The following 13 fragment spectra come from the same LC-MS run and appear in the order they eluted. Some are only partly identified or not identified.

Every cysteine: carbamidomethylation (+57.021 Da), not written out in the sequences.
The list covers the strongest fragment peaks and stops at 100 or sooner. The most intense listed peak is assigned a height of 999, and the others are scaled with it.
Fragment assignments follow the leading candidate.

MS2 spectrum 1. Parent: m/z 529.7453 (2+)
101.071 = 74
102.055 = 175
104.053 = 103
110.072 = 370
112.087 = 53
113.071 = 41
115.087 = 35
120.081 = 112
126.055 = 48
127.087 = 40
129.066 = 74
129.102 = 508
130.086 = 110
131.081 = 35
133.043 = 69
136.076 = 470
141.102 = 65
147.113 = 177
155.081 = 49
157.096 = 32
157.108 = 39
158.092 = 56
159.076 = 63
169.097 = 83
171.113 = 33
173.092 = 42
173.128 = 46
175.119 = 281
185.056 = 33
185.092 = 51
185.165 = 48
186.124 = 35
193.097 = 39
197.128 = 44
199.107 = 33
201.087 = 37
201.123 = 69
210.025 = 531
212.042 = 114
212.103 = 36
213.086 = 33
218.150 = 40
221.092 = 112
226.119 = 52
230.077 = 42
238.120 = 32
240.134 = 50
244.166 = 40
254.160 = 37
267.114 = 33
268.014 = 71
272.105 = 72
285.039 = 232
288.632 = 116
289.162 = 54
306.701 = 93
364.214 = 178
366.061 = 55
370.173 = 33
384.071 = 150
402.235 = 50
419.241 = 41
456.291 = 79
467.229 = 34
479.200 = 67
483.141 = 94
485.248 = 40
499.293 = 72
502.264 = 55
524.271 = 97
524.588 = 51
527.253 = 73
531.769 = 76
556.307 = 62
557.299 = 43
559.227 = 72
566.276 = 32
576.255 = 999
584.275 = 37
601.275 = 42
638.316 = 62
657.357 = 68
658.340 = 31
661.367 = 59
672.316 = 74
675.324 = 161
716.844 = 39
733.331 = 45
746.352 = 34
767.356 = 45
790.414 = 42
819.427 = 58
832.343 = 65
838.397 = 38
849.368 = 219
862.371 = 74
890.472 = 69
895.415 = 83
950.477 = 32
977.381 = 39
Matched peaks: 147.113 -> y1 +K; 218.150 -> y2 +A; 638.316 -> y6; 767.356 -> y7 +E; 838.397 -> y8 +A; 895.415 -> y9 +G; 221.092 -> b2 +YG; 129.102 -> y1-18; 130.086 -> y1-17; 201.123 -> y2-17; 402.235 -> y4-18; 193.097 -> a2; 102.055 -> Imm-E; 104.053 -> Imm-M; 136.076 -> Imm-Y
ID: YGAEMSTTAK [0.90]

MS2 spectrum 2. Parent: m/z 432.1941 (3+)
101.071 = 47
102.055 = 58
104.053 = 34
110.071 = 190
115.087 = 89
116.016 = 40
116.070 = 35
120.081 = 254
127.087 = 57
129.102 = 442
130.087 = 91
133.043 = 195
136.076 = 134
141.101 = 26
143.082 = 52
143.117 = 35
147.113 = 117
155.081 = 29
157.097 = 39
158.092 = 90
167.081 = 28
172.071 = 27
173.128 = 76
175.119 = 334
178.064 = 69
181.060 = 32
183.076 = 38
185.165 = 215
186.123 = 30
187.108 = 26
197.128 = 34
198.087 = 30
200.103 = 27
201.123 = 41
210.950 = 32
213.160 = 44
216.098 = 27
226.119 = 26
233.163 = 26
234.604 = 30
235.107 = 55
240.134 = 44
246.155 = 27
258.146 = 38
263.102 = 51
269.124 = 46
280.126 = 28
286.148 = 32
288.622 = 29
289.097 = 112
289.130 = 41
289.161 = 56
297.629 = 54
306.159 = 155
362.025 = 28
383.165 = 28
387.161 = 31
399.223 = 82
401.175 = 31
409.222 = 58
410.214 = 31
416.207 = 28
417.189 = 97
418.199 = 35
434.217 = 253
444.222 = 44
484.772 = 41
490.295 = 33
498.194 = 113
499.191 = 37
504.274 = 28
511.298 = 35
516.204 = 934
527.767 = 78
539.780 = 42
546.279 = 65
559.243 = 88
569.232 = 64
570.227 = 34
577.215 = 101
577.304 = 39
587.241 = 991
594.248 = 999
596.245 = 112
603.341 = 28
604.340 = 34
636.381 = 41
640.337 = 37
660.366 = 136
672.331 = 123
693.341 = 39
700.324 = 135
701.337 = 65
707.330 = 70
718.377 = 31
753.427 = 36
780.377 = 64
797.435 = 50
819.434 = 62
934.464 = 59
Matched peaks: 175.119 -> y1 +R; 306.159 -> y2 +M; 434.217 -> y3 +Q; 594.248 -> y4 +C; 297.629 -> y4^2; 707.330 -> y5 +I; 286.148 -> b2 +ER; 401.175 -> b3 +D; 516.204 -> b4 +D; 587.241 -> b5 +A; 700.324 -> b6 +I; 158.092 -> y1-17; 289.130 -> y2-17; 416.207 -> y3-18; 417.189 -> y3-17; 577.215 -> y4-17; 269.124 -> b2-17; 383.165 -> b3-18; 498.194 -> b4-18; 569.232 -> b5-18; 102.055 -> a1; 559.243 -> a5; 672.331 -> a6; 289.097 -> int. CQ; 387.161 -> int. RDD; 101.071 -> Imm-Q; 104.053 -> Imm-M; 133.043 -> Imm-C(cam)
ID: ERDDAICQMR selected as M+1 [0.99]

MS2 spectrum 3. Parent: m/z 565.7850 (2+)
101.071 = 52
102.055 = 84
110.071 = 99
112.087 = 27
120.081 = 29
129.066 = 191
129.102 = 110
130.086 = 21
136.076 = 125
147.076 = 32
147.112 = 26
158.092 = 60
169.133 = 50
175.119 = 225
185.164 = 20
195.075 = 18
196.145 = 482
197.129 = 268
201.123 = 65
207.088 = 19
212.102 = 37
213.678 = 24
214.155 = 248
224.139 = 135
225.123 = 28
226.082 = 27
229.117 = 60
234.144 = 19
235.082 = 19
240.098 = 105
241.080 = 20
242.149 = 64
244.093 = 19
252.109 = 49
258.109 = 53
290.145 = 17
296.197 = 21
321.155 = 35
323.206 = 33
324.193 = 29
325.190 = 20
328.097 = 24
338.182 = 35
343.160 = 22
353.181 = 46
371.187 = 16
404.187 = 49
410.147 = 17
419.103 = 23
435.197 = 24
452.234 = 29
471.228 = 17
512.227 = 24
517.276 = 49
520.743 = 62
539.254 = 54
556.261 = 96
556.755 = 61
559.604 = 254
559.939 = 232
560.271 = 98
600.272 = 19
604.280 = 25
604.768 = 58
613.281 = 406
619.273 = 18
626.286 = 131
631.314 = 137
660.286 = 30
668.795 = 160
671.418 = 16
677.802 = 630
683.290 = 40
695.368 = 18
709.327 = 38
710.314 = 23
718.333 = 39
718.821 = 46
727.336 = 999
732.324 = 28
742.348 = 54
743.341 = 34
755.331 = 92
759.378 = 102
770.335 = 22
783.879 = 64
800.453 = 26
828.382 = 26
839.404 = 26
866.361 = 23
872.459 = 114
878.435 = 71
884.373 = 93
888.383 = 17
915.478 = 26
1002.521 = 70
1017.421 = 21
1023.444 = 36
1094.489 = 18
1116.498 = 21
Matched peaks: 175.119 -> y1 +R; 290.145 -> y2 +D; 404.187 -> y3 +N; 517.276 -> y4 +L; 631.314 -> y5 +N; 759.378 -> y6 +Q; 872.459 -> y7 +L; 258.109 -> b2 +EQ; 371.187 -> b3 +L; 158.092 -> y1-17; 742.348 -> y6-17; 240.098 -> b2-18; 241.080 -> b2-17; 353.181 -> b3-18; 102.055 -> a1; 101.071 -> Imm-Q; 112.087 -> Imm-R-17
ID: EQLQNLNDR selected as M+1 [0.90]

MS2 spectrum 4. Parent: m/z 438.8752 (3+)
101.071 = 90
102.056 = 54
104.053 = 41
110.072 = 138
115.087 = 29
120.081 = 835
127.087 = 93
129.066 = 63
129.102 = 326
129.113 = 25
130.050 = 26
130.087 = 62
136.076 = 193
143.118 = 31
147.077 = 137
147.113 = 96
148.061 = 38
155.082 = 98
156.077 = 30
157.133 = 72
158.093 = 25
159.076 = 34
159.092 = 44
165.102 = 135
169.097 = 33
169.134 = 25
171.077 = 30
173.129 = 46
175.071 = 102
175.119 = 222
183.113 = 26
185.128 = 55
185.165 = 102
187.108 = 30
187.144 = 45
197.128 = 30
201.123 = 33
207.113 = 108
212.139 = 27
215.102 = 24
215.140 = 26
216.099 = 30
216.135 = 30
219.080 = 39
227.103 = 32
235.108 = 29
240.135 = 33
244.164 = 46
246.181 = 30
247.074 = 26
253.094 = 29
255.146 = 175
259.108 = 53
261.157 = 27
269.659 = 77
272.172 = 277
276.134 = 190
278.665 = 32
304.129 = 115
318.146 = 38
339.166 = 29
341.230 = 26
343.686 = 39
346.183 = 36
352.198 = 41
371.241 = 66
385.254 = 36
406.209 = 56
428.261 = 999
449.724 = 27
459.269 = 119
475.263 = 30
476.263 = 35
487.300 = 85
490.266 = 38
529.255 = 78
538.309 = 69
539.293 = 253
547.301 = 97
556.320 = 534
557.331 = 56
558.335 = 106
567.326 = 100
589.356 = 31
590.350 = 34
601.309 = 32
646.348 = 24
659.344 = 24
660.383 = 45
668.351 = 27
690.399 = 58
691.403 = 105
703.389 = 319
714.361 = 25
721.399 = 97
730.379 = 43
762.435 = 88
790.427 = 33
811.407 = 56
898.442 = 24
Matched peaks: 175.119 -> y1 +R; 490.266 -> y4 +ISD; 714.361 -> y6 +SH; 811.407 -> y7 +P; 406.209 -> y7^2; 898.442 -> y8 +S; 449.724 -> y8^2; 215.102 -> b2 +VD; 158.093 -> y1-17; 187.108 -> a2; 318.146 -> a3; 104.053 -> Imm-M; 110.072 -> Imm-H; 129.113 -> Imm-R
ID: VDMASPSHISDR [0.70]

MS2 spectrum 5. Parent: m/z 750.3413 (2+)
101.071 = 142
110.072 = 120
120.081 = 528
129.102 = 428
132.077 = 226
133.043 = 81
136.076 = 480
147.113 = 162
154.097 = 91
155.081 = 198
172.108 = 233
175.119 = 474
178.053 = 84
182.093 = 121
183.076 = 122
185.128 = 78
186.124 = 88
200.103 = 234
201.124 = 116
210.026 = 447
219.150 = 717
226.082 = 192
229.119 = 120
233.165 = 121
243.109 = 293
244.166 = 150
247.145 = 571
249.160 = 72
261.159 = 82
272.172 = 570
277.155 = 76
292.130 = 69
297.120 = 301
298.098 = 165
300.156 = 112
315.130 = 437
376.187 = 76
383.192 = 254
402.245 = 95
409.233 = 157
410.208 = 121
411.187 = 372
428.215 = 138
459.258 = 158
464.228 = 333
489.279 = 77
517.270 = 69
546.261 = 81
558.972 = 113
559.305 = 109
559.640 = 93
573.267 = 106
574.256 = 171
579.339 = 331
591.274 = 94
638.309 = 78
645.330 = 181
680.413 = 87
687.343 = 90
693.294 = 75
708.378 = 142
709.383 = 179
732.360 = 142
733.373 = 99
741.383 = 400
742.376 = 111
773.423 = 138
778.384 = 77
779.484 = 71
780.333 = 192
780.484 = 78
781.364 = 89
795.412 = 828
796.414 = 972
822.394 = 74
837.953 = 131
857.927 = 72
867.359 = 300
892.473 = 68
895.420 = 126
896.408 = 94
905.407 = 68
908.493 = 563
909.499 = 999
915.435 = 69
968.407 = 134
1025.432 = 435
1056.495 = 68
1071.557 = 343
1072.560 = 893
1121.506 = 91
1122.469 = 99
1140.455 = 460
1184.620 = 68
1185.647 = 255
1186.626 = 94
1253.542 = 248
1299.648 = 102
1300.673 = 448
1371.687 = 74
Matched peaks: none
ID: unknown

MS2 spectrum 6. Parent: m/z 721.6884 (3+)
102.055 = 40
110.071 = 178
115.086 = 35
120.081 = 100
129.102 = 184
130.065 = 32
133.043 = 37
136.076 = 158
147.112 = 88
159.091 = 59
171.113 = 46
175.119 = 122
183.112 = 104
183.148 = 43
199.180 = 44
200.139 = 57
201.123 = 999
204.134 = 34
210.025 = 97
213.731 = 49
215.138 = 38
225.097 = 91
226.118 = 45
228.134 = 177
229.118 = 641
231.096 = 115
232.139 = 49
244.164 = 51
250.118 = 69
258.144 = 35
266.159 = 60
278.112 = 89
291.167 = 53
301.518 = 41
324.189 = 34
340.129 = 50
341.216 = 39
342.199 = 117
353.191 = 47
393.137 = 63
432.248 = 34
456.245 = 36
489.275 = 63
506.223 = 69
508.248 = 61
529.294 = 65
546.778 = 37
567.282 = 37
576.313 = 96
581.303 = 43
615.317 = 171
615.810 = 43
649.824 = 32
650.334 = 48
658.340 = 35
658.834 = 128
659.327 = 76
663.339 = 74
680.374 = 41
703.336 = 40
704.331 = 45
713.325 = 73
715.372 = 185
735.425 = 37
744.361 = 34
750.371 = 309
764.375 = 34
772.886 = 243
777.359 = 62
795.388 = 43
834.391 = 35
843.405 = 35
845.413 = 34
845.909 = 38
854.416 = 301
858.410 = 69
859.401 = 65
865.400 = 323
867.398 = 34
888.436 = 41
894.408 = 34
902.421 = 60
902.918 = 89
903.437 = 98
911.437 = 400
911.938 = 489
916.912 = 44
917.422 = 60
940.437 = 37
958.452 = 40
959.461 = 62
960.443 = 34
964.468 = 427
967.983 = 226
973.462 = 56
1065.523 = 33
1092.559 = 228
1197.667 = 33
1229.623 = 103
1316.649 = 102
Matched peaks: none
ID: unknown

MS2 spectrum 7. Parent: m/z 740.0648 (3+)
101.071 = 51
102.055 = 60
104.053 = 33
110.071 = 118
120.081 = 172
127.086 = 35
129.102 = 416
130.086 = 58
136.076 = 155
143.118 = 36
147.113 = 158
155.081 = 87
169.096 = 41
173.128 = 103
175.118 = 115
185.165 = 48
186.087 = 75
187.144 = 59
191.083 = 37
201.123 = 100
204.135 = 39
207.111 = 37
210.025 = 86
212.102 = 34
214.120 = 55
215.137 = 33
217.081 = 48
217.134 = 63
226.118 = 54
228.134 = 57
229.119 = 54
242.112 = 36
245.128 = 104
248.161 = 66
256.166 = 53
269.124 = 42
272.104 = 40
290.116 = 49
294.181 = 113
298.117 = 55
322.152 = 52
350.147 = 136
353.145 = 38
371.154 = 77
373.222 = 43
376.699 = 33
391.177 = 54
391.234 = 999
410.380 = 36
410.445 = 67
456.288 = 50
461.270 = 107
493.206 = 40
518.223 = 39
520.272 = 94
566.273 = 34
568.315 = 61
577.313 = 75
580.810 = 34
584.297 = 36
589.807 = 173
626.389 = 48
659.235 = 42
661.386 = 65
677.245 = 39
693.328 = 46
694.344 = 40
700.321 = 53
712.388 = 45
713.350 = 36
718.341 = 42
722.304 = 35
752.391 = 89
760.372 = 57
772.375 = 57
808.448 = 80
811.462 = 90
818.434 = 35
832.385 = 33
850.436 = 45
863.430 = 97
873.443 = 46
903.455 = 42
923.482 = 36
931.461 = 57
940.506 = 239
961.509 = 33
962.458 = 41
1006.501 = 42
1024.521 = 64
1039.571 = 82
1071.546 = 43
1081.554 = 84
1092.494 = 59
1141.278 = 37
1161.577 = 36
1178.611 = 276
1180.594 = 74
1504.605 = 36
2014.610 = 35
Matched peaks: 147.113 -> y1 +K; 248.161 -> y2 +T; 461.270 -> y4 +NV; 661.386 -> y6 +TV; 808.448 -> y7 +F; 1024.521 -> y9 +SE; 1081.554 -> y10 +G; 1178.611 -> y11 +P; 589.807 -> y11^2; 456.288 -> b4; 626.389 -> b6 +VA; 811.462 -> b8 +GQ; 940.506 -> b9 +E; 1039.571 -> b10 +V; 129.102 -> y1-18; 130.086 -> y1-17; 1006.501 -> y9-18; 1161.577 -> y11-17; 580.810 -> y11-18^2; 923.482 -> b9-17; 228.134 -> int. VAG; 242.112 -> int. PGS; 371.154 -> int. PGSE; 518.223 -> int. PGSEF; 101.071 -> Imm-Q; 102.055 -> Imm-E; 120.081 -> Imm-F
ID: VKVEVAGQEVPGSEFTVNVTK selected as M+1 [0.99]

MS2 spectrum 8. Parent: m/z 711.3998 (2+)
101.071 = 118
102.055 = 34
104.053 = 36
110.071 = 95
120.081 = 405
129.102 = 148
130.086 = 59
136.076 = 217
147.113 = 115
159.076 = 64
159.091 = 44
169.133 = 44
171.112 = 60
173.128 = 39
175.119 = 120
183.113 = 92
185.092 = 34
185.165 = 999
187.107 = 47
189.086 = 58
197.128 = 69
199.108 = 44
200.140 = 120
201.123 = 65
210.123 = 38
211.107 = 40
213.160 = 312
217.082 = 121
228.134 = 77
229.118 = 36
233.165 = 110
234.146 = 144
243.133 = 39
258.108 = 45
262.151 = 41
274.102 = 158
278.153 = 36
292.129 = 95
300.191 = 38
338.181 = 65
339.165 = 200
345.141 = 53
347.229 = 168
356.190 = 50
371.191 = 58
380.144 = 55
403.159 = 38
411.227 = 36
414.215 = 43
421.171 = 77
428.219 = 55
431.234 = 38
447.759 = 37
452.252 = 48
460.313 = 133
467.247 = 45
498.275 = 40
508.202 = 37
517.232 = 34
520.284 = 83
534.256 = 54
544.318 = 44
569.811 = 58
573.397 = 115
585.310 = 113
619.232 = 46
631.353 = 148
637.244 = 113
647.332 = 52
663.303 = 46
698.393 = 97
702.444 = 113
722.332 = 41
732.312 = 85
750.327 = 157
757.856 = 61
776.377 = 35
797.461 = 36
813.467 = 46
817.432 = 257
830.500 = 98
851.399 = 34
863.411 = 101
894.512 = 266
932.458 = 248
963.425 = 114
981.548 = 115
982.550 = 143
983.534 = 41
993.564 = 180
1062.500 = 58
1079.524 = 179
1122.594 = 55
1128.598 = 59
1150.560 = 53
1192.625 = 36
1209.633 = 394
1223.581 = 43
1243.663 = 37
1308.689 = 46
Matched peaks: none
ID: no reliable match

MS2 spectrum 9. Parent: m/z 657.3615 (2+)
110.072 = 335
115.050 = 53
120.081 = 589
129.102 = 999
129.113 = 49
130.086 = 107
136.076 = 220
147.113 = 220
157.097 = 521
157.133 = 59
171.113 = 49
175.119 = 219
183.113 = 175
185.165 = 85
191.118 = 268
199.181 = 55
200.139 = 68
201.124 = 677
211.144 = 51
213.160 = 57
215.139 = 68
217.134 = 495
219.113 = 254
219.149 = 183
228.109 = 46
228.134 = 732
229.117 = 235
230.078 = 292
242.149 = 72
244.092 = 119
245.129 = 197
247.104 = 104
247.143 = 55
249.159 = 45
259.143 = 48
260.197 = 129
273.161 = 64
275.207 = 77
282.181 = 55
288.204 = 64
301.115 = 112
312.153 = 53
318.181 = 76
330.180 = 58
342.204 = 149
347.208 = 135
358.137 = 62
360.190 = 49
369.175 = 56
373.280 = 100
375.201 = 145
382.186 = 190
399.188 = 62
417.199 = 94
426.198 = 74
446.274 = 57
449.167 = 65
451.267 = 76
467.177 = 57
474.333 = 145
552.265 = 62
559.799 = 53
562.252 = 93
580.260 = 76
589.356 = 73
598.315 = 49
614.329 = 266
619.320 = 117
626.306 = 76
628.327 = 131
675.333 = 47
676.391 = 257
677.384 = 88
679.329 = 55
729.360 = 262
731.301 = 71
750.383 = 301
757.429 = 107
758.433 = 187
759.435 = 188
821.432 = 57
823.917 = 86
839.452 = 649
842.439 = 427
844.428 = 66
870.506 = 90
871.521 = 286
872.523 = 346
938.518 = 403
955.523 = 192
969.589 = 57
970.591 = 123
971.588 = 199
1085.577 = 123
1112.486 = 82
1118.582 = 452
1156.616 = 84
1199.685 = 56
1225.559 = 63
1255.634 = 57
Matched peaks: 147.113 -> y1 +K; 260.197 -> y2 +L; 373.280 -> y3 +L; 474.333 -> y4 +T; 589.356 -> y5 +D; 676.391 -> y6 +S; 839.452 -> y7 +Y; 938.518 -> y8 +V; 1085.577 -> y9 +F; 1156.616 -> y10 +A; 157.097 -> b2 +GV; 228.134 -> b3 +A; 375.201 -> b4 +F; 130.086 -> y1-17; 330.180 -> y6-17^2; 821.432 -> y7-18; 619.320 -> b6-18; 129.102 -> a2; 200.139 -> a3; 347.208 -> a4; 318.181 -> int. VAF; 417.199 -> int. SDTL; 467.177 -> int. YSDT; 120.081 -> Imm-F; 136.076 -> Imm-Y
ID: GVAFVYSDTLLK selected as M+1 [0.99]

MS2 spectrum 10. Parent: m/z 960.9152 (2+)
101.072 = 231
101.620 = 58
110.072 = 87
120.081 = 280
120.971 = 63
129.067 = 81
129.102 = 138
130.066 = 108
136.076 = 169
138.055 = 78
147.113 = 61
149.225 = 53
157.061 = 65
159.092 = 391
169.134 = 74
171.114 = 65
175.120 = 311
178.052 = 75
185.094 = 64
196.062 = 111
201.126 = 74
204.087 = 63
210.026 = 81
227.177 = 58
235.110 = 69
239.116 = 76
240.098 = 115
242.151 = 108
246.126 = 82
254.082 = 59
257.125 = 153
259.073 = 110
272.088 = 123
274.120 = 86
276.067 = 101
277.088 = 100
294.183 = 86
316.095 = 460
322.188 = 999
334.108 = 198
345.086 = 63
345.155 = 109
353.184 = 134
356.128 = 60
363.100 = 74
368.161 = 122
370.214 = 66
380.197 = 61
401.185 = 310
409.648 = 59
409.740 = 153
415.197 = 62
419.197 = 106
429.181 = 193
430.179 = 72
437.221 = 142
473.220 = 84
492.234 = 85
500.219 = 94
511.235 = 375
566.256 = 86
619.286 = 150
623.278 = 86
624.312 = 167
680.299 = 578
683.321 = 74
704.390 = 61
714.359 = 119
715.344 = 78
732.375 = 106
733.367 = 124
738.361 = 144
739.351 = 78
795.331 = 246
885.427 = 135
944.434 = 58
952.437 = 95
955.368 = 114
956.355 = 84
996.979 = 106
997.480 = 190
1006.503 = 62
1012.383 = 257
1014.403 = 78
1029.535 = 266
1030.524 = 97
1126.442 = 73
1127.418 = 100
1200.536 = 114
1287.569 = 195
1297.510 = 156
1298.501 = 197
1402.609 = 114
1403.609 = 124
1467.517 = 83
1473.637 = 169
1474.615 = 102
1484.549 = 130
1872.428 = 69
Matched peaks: 147.113 -> y1 +K; 294.183 -> y2 +F; 511.235 -> y4 +GC; 624.312 -> y5 +I; 738.361 -> y6 +N; 885.427 -> y7 +F; 1200.536 -> y10 +GEE; 1287.569 -> y11 +S; 1402.609 -> y12 +D; 1473.637 -> y13 +A; 277.088 -> b2 +EM(ox); 334.108 -> b3 +G; 129.102 -> y1-18; 259.073 -> b2-18; 316.095 -> b3-18; 429.181 -> b4-18; 500.219 -> b5-18; 242.151 -> int. GLA; 120.081 -> Imm-F; 1403.609 -> y12 iso1
ID: EM(ox)GLADSGEEFNIGCFK selected as M+1 [0.99]

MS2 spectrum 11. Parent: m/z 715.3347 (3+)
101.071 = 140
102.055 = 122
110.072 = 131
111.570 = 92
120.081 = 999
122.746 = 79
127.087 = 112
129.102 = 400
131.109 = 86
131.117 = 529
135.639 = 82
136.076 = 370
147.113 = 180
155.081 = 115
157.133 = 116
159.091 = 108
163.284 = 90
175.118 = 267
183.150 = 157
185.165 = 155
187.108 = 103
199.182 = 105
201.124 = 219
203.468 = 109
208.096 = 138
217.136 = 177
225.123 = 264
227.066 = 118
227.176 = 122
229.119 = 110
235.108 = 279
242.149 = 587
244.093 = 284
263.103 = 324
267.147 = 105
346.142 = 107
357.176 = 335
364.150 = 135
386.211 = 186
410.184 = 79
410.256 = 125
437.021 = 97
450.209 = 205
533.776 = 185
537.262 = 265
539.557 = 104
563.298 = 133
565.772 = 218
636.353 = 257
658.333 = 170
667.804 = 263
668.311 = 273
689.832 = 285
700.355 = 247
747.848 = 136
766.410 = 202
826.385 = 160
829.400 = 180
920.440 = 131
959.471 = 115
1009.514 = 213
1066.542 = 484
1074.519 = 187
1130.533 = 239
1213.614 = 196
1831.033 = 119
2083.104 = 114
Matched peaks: 175.118 -> y1 +R; 450.209 -> y3 +QM(ox); 563.298 -> y4 +I; 700.355 -> y5 +H; 829.400 -> y6 +E; 537.262 -> y8^2 +PF; 1130.533 -> y9 +G; 565.772 -> y9^2; 689.832 -> y11^2 +TF; 242.149 -> b2 +IQ; 357.176 -> b3 +N(deam); 386.211 -> y3-64; 636.353 -> y5-64; 1009.514 -> y8-64; 1066.542 -> y9-64; 533.776 -> y9-64^2; 1213.614 -> y10-64; 225.123 -> b2-17; 346.142 -> int. FDT-18; 364.150 -> int. FDT; 101.071 -> Imm-Q; 102.055 -> Imm-E; 110.072 -> Imm-H; 120.081 -> Imm-F
ID: IQN(deam)FFDTFGPFEHIQM(ox)R [0.90]

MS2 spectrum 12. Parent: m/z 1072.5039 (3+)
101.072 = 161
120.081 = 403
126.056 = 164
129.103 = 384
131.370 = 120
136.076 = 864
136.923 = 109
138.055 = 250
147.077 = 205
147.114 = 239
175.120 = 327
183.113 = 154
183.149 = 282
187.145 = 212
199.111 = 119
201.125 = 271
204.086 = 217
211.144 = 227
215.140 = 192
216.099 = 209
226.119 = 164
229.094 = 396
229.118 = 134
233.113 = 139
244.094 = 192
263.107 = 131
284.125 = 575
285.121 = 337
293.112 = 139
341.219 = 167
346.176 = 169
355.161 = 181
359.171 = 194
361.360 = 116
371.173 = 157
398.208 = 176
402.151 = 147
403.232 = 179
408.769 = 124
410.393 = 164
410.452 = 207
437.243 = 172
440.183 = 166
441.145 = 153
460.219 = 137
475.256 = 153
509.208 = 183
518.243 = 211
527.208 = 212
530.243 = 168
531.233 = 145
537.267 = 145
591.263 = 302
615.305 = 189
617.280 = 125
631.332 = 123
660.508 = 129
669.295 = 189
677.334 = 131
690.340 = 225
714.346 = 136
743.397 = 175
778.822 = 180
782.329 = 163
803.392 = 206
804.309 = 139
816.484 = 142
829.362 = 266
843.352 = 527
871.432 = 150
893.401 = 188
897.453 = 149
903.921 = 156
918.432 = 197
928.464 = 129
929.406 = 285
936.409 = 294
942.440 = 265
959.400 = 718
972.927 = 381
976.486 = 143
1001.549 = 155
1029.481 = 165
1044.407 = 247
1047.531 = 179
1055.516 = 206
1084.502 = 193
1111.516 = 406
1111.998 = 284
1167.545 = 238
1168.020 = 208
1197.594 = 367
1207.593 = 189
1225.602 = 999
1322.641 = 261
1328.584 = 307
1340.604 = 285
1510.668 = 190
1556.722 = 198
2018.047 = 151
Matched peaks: 175.120 -> y1 +R; 829.362 -> y7; 1328.584 -> y11; 929.406 -> y16^2; 972.927 -> y17^2 +S; 1029.481 -> y18^2 +I; 1167.545 -> y20^2 +IY; 201.125 -> b2 +IS; 183.113 -> b2-18; 346.176 -> b3-18; 976.486 -> b8-18; 120.081 -> Imm-F; 136.076 -> Imm-Y
ID: ISYPLCFIYISPSGCKPELCMMYAGTR selected as M+1 [0.85]

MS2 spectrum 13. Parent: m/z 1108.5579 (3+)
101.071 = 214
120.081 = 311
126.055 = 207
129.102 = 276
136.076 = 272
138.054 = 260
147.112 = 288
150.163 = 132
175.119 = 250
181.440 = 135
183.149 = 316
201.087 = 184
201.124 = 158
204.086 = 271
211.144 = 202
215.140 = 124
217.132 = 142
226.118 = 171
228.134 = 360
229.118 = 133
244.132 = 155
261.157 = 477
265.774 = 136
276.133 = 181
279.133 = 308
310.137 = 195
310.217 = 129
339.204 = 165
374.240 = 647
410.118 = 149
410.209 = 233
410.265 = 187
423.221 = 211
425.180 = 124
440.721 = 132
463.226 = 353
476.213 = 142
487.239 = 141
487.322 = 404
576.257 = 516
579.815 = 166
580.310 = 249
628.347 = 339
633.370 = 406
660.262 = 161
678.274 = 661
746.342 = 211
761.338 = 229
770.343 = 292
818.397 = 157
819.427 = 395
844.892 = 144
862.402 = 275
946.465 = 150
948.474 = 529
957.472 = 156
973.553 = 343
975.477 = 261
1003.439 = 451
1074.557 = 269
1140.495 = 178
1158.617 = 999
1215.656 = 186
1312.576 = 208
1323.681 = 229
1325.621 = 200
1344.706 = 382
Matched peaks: 147.112 -> y1 +K; 261.157 -> y2 +N; 374.240 -> y3 +L; 487.322 -> y4 +I; 973.553 -> y8; 1215.656 -> y10 +EI; 1344.706 -> y11 +E; 276.133 -> b3 +FGA; 476.213 -> b5 +AE; 678.274 -> b7 +SD; 1140.495 -> b12; 129.102 -> y1-18; 244.132 -> y2-17; 660.262 -> b7-18; 310.137 -> int. DPP; 463.226 -> int. PPGPN; 101.071 -> Imm-Q; 120.081 -> Imm-F
ID: FGAAESDPPGPNPSNTIVQVEEINMQIILNK selected as M+1 [0.80]; else FGAAESDPPGPNPSN(deam)TIVQVEEINMQIILNK [0.05]

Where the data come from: The sample was obtained from Dreissena rostriformis bugensis. Quagga mussels (Dreissena bugensis) were exposed for nine days to microplastic particles of polyamide, polyethylene terephthalate, polystyrene or polylactic acid, or to ground mussel shell as a natural particle control. Behaviour, antioxidant enzyme activity and the digestive gland proteome were compared between exposure groups. Experimental condition: material: digestive gland. Digestion was done with trypsin. The mass spectrometer used for acquisition was Q Exactive HF-X.